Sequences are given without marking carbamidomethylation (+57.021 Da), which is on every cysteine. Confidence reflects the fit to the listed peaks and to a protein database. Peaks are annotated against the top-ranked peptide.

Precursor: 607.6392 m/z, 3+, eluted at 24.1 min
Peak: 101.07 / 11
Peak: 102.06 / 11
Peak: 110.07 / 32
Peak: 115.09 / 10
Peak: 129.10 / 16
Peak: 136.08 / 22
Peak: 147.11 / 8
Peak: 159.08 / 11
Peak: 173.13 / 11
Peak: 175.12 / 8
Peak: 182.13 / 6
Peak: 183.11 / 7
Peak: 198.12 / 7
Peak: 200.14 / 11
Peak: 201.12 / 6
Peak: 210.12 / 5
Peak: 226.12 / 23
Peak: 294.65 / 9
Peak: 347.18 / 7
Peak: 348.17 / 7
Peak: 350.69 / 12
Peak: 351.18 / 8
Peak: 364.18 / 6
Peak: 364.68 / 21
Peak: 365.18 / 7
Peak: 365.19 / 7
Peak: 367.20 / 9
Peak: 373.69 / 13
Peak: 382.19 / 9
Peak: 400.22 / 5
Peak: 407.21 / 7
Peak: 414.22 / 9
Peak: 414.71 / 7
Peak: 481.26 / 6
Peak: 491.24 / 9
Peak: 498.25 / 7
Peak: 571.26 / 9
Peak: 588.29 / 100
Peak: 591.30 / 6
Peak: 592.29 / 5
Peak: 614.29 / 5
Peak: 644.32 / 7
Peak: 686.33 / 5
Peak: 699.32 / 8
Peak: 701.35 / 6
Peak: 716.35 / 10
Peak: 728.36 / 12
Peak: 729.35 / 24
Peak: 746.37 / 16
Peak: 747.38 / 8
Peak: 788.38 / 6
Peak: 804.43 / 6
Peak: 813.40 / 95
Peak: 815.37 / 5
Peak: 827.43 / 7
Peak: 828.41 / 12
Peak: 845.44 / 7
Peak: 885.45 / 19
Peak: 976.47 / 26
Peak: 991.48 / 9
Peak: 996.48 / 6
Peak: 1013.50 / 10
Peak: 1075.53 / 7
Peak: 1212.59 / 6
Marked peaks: 175.12 y_1; 491.24 y_4; 588.29 y_5; 294.65 y_5(2+); 716.35 y_6; 813.40 y_7; 407.21 y_7(2+); 976.47 y_8; 1075.53 y_9; 1212.59 y_10; 365.19 b_3; 746.37 b_6; 373.69 b_6(2+); 845.44 b_7; 571.26 y_5-NH3; 699.32 y_6-NH3; 210.12 b_2-H2O; 347.18 b_3-H2O; 348.17 b_3-NH3; 591.30 b_5-H2O; 592.29 b_5-NH3; 728.36 b_6-H2O; 729.35 b_6-NH3; 364.68 b_6-H2O(2+); 365.18 b_6-NH3(2+); 827.43 b_7-H2O; 828.41 b_7-NH3; 414.22 b_7-H2O(2+); 414.71 b_7-NH3(2+); 991.48 b_8-NH3; 101.07 a_1; 200.14 a_2; 198.12 PQ-CO internal; 226.12 PQ internal; 382.19 HPF internal; 481.26 VHPF internal; 644.32 PFHVY internal; 110.07 immonium H; 136.08 immonium Y
Possible identities: {"QVHPFHVYPQPGMQR": 0.99}
Modifications: none; Formula: C83H121N25O20S; Monoisotopic mass: 1819.8940 Da; Share of listed intensity explained: 74%; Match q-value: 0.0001; Protein match: BAG family molecular chaperone regulator 3 (BAG3, O95817); Neutral mass: 1819.896 Da; Residues whose order the peaks leave open: Q1-H3, P4-F5, G12-Q14

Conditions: The sample was prepared from Homo sapiens. Recorded for this sample: material: right atrium biopsy; clinical group: mitral valve regurgitation; fraction: 5. Enzyme: trypsin. Mass spectrometer: Q Exactive. Fragmentation method: HCD.